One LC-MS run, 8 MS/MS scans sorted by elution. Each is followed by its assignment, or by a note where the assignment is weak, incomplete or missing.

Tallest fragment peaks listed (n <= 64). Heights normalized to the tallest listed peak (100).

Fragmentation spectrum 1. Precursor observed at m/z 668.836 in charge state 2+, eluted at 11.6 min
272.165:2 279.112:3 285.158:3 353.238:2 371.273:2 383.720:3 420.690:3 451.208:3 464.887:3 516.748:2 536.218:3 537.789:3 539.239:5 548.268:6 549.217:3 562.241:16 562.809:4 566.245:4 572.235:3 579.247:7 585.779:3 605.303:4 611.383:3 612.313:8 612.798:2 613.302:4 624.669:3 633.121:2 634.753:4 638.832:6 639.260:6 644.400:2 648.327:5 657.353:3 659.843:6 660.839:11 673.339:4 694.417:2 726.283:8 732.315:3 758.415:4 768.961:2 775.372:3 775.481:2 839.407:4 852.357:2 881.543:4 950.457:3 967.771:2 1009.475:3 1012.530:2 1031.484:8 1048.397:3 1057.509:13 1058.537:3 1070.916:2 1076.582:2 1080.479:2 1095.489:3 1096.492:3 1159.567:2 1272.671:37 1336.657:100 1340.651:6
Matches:
* LKQQLM[+15.9949]QM[+15.9949]ER | 90%
Annotated peaks: 579.247 y4+, 726.283 y5+, 1095.489 y8+, 611.383 b5+, 758.415 b6+, 775.372 y6-CH4SO+, 1031.484 y8-CH4SO+, 539.239 y8-H2O++, 694.417 b6-CH4SO+, 1336.657 parent+, 1096.492 y8+ iso1

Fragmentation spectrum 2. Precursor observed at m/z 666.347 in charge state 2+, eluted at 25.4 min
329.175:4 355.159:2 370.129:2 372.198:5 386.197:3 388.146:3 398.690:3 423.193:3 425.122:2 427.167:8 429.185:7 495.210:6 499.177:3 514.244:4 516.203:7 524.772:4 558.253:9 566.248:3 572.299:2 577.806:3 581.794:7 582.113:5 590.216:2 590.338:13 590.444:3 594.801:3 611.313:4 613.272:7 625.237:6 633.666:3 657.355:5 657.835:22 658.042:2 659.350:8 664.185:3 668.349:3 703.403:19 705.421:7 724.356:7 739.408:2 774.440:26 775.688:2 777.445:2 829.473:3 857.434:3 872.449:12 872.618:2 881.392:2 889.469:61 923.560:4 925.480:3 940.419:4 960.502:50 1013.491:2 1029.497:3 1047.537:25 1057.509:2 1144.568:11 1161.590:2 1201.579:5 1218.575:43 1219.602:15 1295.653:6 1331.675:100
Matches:
* LGNSADALESAKR | 99%
Annotated peaks: 703.403 y6+, 774.440 y7+, 889.469 y8+, 960.502 y9+, 1047.537 y10+, 1161.590 y11+, 558.253 b6+, 1029.497 b11+, 872.449 y8-NH3+, 1144.568 y11-NH3+, 572.299 y11-H2O++, 1201.579 y12-NH3+, 355.159 b4-NH3+, 724.356 b8-H2O+, 940.419 b10-H2O+, 657.355 parent-H2O++, 657.835 parent-NH3++, 1331.675 parent+, 388.146 internal-NSAD

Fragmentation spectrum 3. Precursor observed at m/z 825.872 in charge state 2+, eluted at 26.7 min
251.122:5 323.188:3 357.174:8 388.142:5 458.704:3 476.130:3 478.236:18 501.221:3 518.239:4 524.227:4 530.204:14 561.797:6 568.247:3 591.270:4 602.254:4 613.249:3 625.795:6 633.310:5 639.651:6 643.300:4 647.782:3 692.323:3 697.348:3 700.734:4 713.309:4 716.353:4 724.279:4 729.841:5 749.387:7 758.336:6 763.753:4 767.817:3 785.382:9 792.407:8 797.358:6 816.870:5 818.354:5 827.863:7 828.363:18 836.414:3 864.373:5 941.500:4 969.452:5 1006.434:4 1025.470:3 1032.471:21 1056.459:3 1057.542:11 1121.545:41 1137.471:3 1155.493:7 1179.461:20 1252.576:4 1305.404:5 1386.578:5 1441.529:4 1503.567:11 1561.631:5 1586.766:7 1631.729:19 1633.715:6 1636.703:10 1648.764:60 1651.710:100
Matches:
* AAEEEPSTSATVPM[+15.9949]SK | 90%
Annotated peaks: 478.236 y4+, 749.387 y7+, 836.414 y8+, 1121.545 y11+, 625.795 y12++, 530.204 b5+, 1057.542 y11-CH4SO+, 1056.459 b11-H2O+, 1155.493 b12-H2O+, 1252.576 b13-H2O+, 816.870 parent-H2O++

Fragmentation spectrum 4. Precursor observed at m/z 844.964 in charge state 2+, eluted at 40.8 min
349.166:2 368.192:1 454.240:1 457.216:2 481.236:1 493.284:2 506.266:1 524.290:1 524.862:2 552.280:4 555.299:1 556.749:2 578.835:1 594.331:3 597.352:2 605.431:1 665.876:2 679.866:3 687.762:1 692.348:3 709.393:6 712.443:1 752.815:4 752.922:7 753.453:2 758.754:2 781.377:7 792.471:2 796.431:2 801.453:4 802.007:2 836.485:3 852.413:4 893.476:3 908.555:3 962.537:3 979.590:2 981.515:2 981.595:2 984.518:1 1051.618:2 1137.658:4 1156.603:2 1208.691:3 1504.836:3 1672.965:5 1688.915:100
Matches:
* SPPGAAASAAAKPPPLSAK | 90%
Annotated peaks: 908.555 y9+, 979.590 y10+, 1137.658 y12+, 1208.691 y13+, 1504.836 y17+, 752.922 y17++, 801.453 y18++, 481.236 b6+, 552.280 b7+, 781.377 b10+, 852.413 b11+, 1156.603 b14-H2O+, 1688.915 parent+, 368.192 internal-PGAAA

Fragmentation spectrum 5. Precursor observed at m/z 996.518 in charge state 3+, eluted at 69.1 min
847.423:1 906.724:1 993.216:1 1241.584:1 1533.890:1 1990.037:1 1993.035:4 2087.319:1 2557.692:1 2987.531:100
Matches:
* VEGGVKGGQIGLQAPGLSVSGPQGHLESGSGK | 60%
* anything else | 40%
Annotated peaks: 847.423 y18++

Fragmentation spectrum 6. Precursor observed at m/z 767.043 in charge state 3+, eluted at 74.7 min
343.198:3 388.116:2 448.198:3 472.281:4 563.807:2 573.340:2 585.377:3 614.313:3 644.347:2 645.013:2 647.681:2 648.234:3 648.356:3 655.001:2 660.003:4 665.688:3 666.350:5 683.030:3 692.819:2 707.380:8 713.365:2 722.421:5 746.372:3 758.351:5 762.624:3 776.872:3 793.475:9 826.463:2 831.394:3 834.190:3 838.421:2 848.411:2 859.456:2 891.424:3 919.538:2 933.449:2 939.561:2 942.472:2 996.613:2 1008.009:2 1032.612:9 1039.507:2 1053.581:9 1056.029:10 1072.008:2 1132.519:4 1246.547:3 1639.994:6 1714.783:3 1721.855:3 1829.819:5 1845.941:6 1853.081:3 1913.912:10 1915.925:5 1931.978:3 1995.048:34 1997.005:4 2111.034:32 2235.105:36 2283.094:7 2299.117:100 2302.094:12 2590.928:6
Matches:
* [+42.0106]-M[+15.9949]DPQEM[+15.9949]VVKNPYAHISIPR | 90%
Annotated peaks: 472.281 y4+, 585.377 y5+, 722.421 y6+, 793.475 y7+, 1053.581 y9+, 648.356 y11++, 1995.048 y17+, 665.688 y17+++, 1132.519 b9+, 1246.547 b10+, 1714.783 b14+, 2299.117 parent+
Probable second peptide in the scan: AGDSAVLVLPPSPGPR [z=2] - 614.313 b7+, 707.380 y7+, 826.463 b9+, 919.538 y9+

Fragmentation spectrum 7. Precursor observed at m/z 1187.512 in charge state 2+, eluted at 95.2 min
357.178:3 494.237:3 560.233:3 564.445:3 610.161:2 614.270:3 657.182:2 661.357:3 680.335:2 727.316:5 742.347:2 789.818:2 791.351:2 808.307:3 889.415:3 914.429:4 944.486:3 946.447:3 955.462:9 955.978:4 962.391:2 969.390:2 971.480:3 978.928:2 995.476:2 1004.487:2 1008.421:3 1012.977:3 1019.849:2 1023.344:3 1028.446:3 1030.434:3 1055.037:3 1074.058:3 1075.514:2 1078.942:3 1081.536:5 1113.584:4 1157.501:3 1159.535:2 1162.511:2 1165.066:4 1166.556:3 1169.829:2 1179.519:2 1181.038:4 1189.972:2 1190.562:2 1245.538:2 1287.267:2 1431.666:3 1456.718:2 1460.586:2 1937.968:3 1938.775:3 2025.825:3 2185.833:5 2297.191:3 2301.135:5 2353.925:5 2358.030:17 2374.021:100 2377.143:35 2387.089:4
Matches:
* ISFDNEYFNQSDFSSVAM[+15.9949]TR | 60%
* anything else | 40%
Annotated peaks: 494.237 y4+, 680.335 y6+, 914.429 y8+, 1460.586 b12+, 614.270 y11-NH3++, 1078.942 y18-NH3++, 560.233 b5-NH3+, 2374.021 parent+

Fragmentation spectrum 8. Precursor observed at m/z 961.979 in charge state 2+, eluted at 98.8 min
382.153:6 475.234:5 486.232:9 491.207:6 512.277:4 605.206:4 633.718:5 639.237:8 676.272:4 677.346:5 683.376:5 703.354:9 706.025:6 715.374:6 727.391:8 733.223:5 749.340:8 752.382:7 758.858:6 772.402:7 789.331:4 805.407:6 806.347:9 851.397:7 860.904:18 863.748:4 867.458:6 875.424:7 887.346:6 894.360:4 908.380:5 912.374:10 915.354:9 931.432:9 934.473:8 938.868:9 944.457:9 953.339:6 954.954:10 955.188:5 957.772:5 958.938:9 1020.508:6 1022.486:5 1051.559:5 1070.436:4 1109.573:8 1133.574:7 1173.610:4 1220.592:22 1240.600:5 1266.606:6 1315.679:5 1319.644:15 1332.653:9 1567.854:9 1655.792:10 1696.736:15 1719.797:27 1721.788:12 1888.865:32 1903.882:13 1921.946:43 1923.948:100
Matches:
* STSQSIVSLLTGTAGEDEK | 90%
Annotated peaks: 749.340 y7+, 806.347 y8+, 1133.574 y11+, 1220.592 y12+, 1319.644 y13+, 491.207 b5+, 703.354 b7+, 789.331 y8-NH3+

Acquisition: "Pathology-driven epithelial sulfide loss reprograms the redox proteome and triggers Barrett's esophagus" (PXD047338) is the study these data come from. The sample comes from Homo sapiens. Sample details: material: esophageal biopsy. The proteins had been digested by trypsin. Acquisition was done on timsTOF Pro 2.